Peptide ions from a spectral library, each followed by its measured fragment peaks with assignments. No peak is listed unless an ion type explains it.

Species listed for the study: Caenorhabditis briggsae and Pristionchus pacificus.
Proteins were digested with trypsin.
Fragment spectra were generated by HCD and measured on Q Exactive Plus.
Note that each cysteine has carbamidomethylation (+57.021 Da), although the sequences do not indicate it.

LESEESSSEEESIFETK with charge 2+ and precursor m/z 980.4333
147.113 17% [y1] / 189.087 15% [internal ES-28] / 199.072 9% [internal ES-18] / 215.139 62% [a2] / 217.082 45% [internal ES] / 230.151 7% [y2-18] / 243.134 89% [b2] / 248.161 50% [y2] / 259.093 10% [internal EE] / 312.157 10% [b3-18] /
328.116 18% [internal ESE-18] / 330.166 31% [b3] / 346.124 42% [internal ESE] / 359.193 20% [y3-18] / 377.204 27% [y3] / 433.158 14% [internal SEES] / 441.197 28% [b4-18] / 459.210 21% [b4] / 524.273 79% [y4] / 570.242 15% [b5-18] /
588.251 19% [b5] / 637.351 8% [y5] / 657.275 16% [b6-18] / 675.283 13% [b6] / 724.387 34% [y6] / 744.302 10% [b7-18] / 850.367 10% [y15-18^2+] / 853.432 25% [y7] / 859.369 15% [y15^2+] / 960.380 11% [b9-18] /
971.427 26% [precursor-18^2+] / 982.480 45% [y8] / 1111.513 30% [y9] / 1198.546 67% [y10] / 1236.477 10% [b11] / 1285.580 75% [y11] / 1354.598 9% [y12-18] / 1372.613 100% [y12] / 1501.660 54% [y13] / 1630.703 9% [y14] /
1717.727 42% [y15]
Reliability: near certain

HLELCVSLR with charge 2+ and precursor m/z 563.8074
84.045 13% [immonium E-18] / 86.097 57% [immonium L/I] / 102.055 8% [immonium E] / 110.072 100% [immonium H] / 173.128 5% [internal SL-28] / 175.119 20% [y1] / 201.124 5% [internal SL] / 223.155 63% [a2] / 251.150 75% [b2] / 288.203 5% [y2] /
362.181 12% [b3-18] / 380.194 6% [b3] / 554.804 12% [precursor-18^2+] / 634.338 10% [y5] / 747.420 20% [y6] / 876.461 80% [y7] / 989.547 42% [y8]
Reliability: near certain

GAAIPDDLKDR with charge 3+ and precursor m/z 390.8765
84.081 2% [immonium K-17] / 86.097 33% [immonium L/I] / 101.071 40% [a2] / 112.087 2% [immonium R-17] / 129.066 30% [b2] / 157.134 25% [internal AI-28] / 175.119 10% [y1] / 185.092 3% [internal PD-28] / 185.129 6% [internal AI] / 200.103 16% [b3] /
213.087 5% [internal PD] / 266.163 4% [y4^2+] / 290.148 3% [y2] / 323.679 2% [y5^2+] / 328.115 4% [internal PDD] / 381.193 3% [y6^2+] / 384.872 2% [precursor-18^3+] / 418.243 3% [y3] / 420.715 4% [y7-18^2+] / 429.720 100% [y7^2+] /
486.263 9% [y8^2+] / 521.782 2% [y9^2+] / 531.320 6% [y4] / 646.351 10% [y5] / 761.381 10% [y6] / 858.433 17% [y7]
Reliability: near certain

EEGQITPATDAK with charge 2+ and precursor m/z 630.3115
101.072 5% [immonium Q] / 102.055 8% [a1] / 129.103 12% [y1-18] / 147.113 11% [y1] / 186.088 46% [internal GQ] / 187.072 3% [internal EG] / 215.139 5% [internal IT] / 218.150 12% [y2] / 231.098 26% [a2] / 241.082 32% [b2-18] /
259.093 24% [b2] / 297.119 8% [internal EGQ-18] / 298.102 9% [b3-18] / 301.660 5% [y6^2+] / 315.130 37% [internal EGQ] / 333.177 7% [y3] / 385.172 7% [internal PATD] / 400.220 4% [internal GQIT] / 426.162 41% [b4-18] / 434.225 7% [y4] /
444.172 13% [b4] / 456.207 3% [internal PATDA] / 463.751 5% [y9-18^2+] / 492.753 3% [y10-17^2+] / 505.259 4% [y5] / 539.246 9% [b5-18] / 557.256 7% [b5] / 584.303 5% [y6-18] / 602.315 100% [y6] / 640.292 11% [b6-18] /
685.350 5% [y7-18] / 703.362 93% [y7] / 798.433 3% [y8-18] / 816.447 53% [y8] / 927.471 4% [y9-17] / 984.502 3% [y10-17] / 1001.527 27% [y10]
Reliability: near certain